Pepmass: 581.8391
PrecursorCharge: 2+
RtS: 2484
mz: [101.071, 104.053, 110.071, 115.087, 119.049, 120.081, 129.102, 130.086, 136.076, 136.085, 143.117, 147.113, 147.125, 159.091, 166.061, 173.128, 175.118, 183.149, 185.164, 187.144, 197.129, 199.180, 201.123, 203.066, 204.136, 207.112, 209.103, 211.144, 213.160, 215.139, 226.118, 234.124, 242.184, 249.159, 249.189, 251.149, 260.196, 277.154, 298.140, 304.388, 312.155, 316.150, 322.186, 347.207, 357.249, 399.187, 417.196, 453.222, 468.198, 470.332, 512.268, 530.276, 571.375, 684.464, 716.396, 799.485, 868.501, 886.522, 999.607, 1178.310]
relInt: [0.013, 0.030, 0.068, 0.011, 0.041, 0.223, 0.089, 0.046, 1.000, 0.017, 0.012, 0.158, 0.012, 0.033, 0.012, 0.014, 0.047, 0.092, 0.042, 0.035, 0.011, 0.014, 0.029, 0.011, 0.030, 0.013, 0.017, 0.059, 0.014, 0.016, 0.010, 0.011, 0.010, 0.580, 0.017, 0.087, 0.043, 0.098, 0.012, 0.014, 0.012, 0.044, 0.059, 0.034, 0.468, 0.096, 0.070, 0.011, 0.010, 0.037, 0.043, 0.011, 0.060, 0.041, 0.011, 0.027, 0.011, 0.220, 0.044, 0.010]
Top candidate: YLSDITLPLK (prob. 0.99)
PTMs: none | Formula: C55H91N11O16 | Precursor error: -0.8 ppm | Explained intensity: 75% | Bonds covered: 9 of 9 | Residues whose order the peaks leave open: none
Assignments: y1 (147.113), y2 (260.196), y3 (357.249), y4 (470.332), y5 (571.375), y6 (684.464), y7 (799.485), y8 (886.522), y9 (999.607), b2 (277.154), y1-H2O (129.102), y1-NH3 (130.086), y2-H2O (242.184), a2 (249.159), internal LS-CO (173.128), internal LP-CO (183.149), internal IT-CO (187.144), internal IT-H2O (197.129), internal LS (201.123), internal SD (203.066), internal LP (211.144), internal IT (215.139), internal LSD-H2O (298.140), internal LSD (316.150), internal SDIT (417.196), immonium Y (136.076)

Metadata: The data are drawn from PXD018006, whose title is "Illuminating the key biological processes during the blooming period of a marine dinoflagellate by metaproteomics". Sample: Prorocentrum donghaiense. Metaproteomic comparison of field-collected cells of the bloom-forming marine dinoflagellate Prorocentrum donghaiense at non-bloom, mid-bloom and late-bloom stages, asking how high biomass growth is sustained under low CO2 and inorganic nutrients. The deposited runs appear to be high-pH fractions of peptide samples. Recorded for this sample: material: cells (field phytoplankton); setting: coastal sea, dinoflagellate bloom area; extract: tryptic peptides, high-pH reversed-phase fraction. Peptides were produced with trypsin as the protease. How were the spectra acquired? On Q Exactive HF, using HCD.